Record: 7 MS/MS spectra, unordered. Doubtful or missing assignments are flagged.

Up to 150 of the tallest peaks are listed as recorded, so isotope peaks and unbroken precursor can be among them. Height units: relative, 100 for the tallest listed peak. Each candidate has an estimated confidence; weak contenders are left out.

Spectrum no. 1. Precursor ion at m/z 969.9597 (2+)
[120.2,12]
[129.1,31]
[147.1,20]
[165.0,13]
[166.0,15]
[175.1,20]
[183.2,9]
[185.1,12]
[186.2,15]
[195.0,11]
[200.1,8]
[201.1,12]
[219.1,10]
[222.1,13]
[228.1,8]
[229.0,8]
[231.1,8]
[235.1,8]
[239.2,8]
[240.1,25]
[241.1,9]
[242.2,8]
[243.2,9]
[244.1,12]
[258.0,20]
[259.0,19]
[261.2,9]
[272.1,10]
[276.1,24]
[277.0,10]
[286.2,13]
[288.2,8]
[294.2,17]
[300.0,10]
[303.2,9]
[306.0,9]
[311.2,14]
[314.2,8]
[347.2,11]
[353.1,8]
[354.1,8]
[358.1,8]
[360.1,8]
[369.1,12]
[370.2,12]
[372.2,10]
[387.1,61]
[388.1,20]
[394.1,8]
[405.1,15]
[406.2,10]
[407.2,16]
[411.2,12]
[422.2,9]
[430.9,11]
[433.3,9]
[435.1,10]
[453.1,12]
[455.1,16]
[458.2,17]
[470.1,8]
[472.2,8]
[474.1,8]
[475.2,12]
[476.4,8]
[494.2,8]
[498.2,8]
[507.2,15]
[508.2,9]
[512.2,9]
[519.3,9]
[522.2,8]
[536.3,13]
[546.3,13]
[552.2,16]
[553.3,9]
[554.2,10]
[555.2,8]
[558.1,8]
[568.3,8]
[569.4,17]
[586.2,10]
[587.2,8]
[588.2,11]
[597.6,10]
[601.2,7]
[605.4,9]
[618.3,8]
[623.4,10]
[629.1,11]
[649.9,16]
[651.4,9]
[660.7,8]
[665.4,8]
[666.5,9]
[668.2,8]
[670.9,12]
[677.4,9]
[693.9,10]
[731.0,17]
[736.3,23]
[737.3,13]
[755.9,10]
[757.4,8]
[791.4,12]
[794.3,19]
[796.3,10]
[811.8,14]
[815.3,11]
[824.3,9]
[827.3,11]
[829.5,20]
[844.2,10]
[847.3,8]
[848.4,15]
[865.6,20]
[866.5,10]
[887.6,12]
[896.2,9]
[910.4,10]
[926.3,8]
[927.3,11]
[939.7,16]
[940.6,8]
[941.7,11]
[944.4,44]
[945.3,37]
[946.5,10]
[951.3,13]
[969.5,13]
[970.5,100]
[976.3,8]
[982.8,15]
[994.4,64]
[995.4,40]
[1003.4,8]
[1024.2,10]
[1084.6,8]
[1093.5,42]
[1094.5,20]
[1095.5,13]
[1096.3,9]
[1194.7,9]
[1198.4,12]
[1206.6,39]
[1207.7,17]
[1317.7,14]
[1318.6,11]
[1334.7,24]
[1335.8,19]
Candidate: EQM[Oxidation]AQQLVEETQGFQR selected as M+1
Probability: 99%
PTMs: oxidation on M3
Molecular formula: C80H128N24O30S
Calculated mass: 1936.8949 Da
Matched intensity: 28%
Bonds covered: 11 of 15
Observed mass: 1937.905 Da (M+1 peak)
Ions assigned:
- y8, 994.4
- b3-H2O, 387.1
- b8, 944.4
- y9, 1093.5
- y8 isotope, 995.4
- y10, 1206.6
- b2-H2O, 240.1
- y11, 1334.7
- y6, 736.3
- y9 isotope, 1094.5
- b2, 258.0
- y1, 175.1
- y7, 865.6
- y11 isotope, 1335.8
- y10 isotope, 1207.7
- b4-H2O, 458.2
- b3, 405.1
- y4, 507.2
- y6 isotope, 737.3
- b7-H2O, 827.3
- y7 isotope, 866.5
- b5-H2O, 586.2
- y2, 303.2
- y7-H2O, 847.3

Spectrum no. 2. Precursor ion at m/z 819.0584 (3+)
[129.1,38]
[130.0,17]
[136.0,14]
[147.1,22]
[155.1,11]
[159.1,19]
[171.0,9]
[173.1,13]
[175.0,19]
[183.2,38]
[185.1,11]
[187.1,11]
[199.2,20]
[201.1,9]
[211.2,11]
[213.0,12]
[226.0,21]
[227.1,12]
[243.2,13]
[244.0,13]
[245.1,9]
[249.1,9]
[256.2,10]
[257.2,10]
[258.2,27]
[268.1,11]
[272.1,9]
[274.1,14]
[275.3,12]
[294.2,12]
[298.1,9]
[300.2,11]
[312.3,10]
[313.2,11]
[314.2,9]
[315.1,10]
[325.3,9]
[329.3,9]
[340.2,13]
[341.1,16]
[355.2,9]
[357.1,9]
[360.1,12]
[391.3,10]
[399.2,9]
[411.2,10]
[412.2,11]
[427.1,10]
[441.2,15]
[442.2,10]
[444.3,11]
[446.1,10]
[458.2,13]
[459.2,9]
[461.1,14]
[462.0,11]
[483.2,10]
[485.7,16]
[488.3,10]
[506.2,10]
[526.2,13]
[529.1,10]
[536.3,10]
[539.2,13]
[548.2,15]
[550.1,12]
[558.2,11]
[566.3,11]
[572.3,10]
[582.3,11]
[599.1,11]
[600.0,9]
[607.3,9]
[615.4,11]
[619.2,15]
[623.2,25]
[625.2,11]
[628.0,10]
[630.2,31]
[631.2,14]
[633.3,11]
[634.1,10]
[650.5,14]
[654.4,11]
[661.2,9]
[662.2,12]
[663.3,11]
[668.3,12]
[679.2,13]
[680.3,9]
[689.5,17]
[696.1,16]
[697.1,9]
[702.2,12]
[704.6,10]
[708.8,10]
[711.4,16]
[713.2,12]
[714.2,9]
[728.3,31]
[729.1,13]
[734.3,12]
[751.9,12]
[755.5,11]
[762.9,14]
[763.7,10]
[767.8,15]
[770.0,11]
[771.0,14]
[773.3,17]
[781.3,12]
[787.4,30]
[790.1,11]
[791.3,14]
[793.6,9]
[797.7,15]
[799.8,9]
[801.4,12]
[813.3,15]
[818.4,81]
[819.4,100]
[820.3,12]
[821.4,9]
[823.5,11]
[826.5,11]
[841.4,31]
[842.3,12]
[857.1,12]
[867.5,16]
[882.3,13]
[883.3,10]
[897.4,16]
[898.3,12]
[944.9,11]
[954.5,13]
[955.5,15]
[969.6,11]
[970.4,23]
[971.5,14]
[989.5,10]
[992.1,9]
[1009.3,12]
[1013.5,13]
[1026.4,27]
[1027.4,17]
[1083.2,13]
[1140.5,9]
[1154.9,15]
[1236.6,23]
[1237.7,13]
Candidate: KPQESSAIEM[Oxidation]TPIEADYSWQK selected as M+1
Probability: 99%
PTMs: oxidation on M10
Molecular formula: C107H164N26O38S
Calculated mass: 2453.1421 Da
Matched intensity: 20%
Bonds covered: 13 of 20
Observed mass: 2454.153 Da (M+1 peak)
Ions assigned:
- y1-H2O, 129.1
- b7, 728.3
- b8, 841.4
- y8, 1026.4
- y10, 1236.6
- b9, 970.4
- y1, 147.1
- b2, 226.0
- imm(W), 159.1
- y8 isotope, 1027.4
- b9 2+, 485.7
- y5, 711.4
- y7, 897.4
- y4, 548.2
- b9 isotope, 971.5
- imm(Y), 136.0
- y3, 461.1
- b7 isotope, 729.1
- y10 isotope, 1237.7
- b8 isotope, 842.3
- y7 isotope, 898.3
- b4, 483.2
- b6 2+, 329.3

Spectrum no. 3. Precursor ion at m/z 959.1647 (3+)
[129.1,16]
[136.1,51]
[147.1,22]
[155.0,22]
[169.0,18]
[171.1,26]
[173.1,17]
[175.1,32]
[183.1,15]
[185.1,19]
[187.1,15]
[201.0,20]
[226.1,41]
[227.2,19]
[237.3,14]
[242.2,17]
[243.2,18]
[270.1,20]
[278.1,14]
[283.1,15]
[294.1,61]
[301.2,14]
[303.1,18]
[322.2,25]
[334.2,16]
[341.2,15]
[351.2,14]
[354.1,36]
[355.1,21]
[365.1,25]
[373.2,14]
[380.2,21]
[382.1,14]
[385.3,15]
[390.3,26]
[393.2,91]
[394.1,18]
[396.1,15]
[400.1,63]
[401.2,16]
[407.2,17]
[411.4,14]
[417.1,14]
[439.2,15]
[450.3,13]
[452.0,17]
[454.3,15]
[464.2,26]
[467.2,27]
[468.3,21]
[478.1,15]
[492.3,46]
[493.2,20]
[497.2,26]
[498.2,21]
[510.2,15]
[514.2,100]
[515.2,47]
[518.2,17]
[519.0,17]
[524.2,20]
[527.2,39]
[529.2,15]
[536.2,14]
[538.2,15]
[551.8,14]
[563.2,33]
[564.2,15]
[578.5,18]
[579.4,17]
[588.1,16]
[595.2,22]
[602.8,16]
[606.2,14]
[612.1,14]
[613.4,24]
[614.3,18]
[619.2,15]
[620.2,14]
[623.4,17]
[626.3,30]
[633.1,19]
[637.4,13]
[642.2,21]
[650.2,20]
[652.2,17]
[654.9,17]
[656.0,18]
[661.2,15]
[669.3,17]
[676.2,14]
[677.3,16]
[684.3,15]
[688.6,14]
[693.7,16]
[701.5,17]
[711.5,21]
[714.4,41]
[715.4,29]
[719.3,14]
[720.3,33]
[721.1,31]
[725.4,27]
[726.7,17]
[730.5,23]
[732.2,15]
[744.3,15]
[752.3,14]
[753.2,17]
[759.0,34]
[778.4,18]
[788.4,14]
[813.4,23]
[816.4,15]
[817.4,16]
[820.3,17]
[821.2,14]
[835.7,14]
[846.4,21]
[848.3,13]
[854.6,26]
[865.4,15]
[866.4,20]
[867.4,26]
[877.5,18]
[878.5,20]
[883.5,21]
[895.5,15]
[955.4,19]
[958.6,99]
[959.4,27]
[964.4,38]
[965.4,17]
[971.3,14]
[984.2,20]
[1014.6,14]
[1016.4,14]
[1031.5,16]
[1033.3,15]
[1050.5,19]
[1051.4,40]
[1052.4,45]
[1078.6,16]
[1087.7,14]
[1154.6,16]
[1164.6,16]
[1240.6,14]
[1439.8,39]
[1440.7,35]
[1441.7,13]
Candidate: [Gln->pyro-Glu]-QPIAVSSM[Oxidation]PQQIGVPTSSLTQVVHSAGR selected as M+1
Probability: 98%
PTMs: cyclisation to pyroglutamate on the N-terminus and oxidation on M8
Molecular formula: C123H204N36O41S
Calculated mass: 2873.4705 Da
Matched intensity: 19%
Bonds covered: 13 of 27
Observed mass: 2874.472 Da (M+1 peak)
Ions assigned:
- b4, 393.2
- a3, 294.1
- b5, 492.3
- y5, 527.2
- y14, 1439.8
- y14 isotope, 1440.7
- y14 2+, 720.3
- y1, 175.1
- y6, 626.3
- y7, 725.4
- y4, 390.3
- b3, 322.2
- b8, 813.4
- b5 isotope, 493.2
- y3, 303.1
- b4 isotope, 394.1
- b16 2+, 817.4
- y20 2+, 1031.5
- y11, 1154.6
- y5-NH3, 510.2
- y4-NH3, 373.2

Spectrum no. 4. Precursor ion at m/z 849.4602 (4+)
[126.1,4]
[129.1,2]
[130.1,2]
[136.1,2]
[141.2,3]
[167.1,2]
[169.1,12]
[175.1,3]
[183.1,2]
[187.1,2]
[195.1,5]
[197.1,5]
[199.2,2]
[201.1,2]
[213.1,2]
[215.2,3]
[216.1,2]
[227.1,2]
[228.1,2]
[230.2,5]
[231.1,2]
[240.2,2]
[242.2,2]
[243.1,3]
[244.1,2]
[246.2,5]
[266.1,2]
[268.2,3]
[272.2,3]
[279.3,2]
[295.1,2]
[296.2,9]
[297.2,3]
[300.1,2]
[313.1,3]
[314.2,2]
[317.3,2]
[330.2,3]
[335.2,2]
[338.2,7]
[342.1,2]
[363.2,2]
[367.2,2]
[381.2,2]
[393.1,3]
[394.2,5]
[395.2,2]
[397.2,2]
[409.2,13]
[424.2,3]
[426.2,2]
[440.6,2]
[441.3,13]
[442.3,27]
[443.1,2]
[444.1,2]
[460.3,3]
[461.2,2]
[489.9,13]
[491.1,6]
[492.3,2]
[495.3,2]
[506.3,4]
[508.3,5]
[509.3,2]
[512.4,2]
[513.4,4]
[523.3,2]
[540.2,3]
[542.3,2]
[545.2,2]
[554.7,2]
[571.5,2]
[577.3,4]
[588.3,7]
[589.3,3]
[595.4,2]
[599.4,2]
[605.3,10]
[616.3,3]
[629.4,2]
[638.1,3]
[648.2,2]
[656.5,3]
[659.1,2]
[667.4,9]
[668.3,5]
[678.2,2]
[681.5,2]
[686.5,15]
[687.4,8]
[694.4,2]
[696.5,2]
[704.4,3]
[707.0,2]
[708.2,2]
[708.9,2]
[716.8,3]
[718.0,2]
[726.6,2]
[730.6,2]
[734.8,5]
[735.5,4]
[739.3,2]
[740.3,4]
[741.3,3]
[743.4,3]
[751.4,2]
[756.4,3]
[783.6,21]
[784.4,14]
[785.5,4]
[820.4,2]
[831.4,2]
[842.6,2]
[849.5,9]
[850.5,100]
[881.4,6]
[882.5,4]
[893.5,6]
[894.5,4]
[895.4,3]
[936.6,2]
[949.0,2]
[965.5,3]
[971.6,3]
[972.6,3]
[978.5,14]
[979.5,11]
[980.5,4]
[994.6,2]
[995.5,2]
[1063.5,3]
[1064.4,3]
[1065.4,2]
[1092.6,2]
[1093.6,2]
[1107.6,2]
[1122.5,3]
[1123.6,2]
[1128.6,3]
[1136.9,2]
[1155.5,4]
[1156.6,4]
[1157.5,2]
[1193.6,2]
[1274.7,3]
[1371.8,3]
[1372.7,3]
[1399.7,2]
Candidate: unidentified
Observed mass: 3393.812 Da

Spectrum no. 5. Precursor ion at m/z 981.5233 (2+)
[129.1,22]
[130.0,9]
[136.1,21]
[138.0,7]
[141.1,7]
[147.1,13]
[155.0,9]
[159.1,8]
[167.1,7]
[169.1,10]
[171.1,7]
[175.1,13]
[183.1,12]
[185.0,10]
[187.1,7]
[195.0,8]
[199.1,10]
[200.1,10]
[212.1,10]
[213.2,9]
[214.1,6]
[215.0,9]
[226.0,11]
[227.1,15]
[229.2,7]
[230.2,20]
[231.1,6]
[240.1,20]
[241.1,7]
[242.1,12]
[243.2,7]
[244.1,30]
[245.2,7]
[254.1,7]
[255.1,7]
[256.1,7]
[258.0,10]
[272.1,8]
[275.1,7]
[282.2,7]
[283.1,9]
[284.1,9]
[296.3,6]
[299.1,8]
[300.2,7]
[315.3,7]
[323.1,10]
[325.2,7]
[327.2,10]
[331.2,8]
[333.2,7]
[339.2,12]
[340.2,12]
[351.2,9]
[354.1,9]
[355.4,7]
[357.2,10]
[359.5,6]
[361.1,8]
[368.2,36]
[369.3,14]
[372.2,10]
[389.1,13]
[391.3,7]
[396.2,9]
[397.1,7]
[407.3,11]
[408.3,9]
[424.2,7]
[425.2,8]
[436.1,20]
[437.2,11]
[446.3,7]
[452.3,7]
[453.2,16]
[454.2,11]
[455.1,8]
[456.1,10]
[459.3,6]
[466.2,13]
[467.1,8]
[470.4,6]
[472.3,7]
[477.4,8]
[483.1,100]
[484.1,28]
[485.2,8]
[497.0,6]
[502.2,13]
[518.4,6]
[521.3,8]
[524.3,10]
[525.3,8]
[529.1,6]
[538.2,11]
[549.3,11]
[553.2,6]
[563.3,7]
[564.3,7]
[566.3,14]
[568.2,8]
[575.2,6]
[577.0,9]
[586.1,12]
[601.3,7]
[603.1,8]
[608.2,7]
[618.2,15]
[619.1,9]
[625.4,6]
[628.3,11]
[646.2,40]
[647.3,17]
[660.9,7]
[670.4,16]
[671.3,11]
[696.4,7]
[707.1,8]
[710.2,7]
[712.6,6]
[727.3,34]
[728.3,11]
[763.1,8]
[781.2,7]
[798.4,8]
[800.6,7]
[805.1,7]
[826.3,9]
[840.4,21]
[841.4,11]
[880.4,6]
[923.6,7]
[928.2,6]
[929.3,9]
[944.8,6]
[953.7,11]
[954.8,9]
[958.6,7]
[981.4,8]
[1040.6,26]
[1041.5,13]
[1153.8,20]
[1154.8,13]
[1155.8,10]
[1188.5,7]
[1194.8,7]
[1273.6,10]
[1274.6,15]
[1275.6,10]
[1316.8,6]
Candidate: [Gln->pyro-Glu]-QQQDYYLSILGPANIKK
Probability: 98%
PTMs: cyclisation to pyroglutamate on the N-terminus
Molecular formula: C90H140N22O27
Calculated mass: 1961.0258 Da
Matched intensity: 36%
Bonds covered: 13 of 16
Observed mass: 1961.032 Da
Ions assigned:
- b4, 483.1
- b5, 646.2
- b3, 368.2
- y7, 727.3
- b4 isotope, 484.1
- y10, 1040.6
- y1-H2O, 129.1
- y8, 840.4
- imm(Y), 136.1
- y11, 1153.8
- b2, 240.1
- b5 isotope, 647.3
- y6, 670.4
- a5, 618.2
- b11-H2O, 1274.6
- y10 isotope, 1041.5
- y4, 502.2
- y11 isotope, 1154.8
- b4-NH3, 466.2
- y1, 147.1
- y9, 953.7
- y7 isotope, 728.3
- b5-H2O, 628.3
- y8 isotope, 841.4
- b11-H2O isotope, 1275.6
- a2, 212.1
- b3-NH3, 351.2
- y9 isotope, 954.8
- y2, 275.1
- y12, 1316.8

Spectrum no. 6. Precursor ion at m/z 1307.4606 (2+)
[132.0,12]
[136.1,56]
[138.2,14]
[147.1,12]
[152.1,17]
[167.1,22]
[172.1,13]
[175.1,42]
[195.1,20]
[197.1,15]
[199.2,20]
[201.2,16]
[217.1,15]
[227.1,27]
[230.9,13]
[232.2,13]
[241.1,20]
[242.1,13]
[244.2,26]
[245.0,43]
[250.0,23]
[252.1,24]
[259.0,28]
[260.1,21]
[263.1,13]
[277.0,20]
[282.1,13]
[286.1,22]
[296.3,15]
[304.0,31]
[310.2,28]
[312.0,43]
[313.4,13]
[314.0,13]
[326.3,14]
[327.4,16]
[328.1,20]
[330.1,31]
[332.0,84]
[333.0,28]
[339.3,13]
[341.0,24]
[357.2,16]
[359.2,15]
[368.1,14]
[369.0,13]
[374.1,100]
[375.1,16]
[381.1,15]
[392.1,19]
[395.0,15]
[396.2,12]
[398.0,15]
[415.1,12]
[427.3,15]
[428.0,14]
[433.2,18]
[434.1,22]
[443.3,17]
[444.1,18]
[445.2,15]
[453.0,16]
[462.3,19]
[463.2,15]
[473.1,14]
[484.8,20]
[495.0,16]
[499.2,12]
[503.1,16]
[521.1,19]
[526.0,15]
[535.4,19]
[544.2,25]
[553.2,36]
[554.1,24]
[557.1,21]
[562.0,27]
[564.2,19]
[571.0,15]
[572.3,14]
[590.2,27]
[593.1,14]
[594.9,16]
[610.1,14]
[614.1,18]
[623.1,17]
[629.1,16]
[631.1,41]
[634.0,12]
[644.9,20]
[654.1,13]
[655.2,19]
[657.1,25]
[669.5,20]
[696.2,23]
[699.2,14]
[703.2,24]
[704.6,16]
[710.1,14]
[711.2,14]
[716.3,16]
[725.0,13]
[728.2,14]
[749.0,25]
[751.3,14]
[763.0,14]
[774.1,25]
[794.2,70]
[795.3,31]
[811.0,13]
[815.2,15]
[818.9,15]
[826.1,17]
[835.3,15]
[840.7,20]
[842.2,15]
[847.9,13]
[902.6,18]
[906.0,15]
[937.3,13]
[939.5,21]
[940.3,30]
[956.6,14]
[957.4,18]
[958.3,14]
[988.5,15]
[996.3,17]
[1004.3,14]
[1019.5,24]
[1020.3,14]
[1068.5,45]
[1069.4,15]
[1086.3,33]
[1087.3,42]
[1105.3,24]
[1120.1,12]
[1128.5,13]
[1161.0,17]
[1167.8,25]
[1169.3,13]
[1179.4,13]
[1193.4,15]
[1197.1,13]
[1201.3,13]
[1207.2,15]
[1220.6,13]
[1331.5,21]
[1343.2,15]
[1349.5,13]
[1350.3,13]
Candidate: EM[Oxidation]DESLANLS[Phospho]EDEYYS[Phospho]EEER
Probability: 95%
PTMs: oxidation on M2, phosphorylation on S10 and phosphorylation on S16
Molecular formula: C100H150N24O52P2S
Calculated mass: 2612.9027 Da
Matched intensity: 24%
Bonds covered: 8 of 19
Observed mass: 2612.907 Da
Ions assigned:
- b3-H2O, 374.1
- y6-H3PO4, 794.2
- imm(Y), 136.1
- y1, 175.1
- y5-H3PO4, 631.1
- y8-H3PO4, 1086.3
- y6-H3PO4 isotope, 795.3
- y2, 304.0
- b2-H2O, 259.0
- y4, 562.0
- b5-H2O, 590.2
- b7-H2O, 774.1
- b6-H2O, 703.2
- b9, 1019.5
- b2, 277.0
- b4, 521.1
- b3, 392.1
- y7-H3PO4, 957.4
- y3, 433.2
- b4-H2O, 503.1
- b3-H2O isotope, 375.1
- y7-H3PO4 isotope, 958.3
- y9-H3PO4, 1201.3
- b10-NH3 or y18 2+, 1169.3

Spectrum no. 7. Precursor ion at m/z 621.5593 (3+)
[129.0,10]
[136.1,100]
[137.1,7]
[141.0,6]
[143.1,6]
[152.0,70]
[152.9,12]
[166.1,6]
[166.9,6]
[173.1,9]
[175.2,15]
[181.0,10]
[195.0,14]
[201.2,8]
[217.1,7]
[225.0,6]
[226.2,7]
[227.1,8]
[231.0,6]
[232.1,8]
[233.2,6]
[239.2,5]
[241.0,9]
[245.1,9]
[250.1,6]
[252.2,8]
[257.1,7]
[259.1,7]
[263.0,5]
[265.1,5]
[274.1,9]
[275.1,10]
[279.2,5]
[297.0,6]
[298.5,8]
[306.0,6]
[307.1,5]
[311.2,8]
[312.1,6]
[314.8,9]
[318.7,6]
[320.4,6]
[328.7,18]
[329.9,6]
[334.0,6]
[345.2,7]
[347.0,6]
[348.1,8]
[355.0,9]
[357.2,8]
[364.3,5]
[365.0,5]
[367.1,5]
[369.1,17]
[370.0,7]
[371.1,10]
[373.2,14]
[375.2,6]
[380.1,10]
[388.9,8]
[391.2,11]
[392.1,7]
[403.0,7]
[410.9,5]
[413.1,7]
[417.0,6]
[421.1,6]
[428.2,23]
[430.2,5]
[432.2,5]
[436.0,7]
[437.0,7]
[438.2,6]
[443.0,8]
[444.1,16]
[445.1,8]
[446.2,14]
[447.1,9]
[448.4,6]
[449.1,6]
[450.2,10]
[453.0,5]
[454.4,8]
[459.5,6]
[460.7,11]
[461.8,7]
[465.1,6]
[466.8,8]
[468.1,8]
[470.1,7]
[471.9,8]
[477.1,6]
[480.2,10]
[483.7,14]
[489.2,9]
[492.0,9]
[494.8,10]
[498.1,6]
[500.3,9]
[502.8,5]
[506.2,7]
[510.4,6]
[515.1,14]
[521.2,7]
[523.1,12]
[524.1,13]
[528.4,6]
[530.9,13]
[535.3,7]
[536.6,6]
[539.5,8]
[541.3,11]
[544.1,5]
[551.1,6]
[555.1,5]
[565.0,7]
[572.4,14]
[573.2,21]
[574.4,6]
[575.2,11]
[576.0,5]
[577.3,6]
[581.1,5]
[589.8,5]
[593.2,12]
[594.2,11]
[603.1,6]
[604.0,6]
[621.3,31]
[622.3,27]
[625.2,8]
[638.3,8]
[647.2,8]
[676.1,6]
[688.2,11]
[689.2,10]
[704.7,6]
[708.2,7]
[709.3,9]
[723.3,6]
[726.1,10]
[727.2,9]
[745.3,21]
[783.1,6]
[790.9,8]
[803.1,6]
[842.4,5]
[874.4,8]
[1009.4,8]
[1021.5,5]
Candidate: no reliable match
Observed mass: 1861.656 Da

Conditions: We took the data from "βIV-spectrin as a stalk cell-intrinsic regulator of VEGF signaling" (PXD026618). Sample organism: Mus musculus. Instrument | Orbitrap Fusion Lumos. The fragment scans are low resolution (about ±0.5 m/z).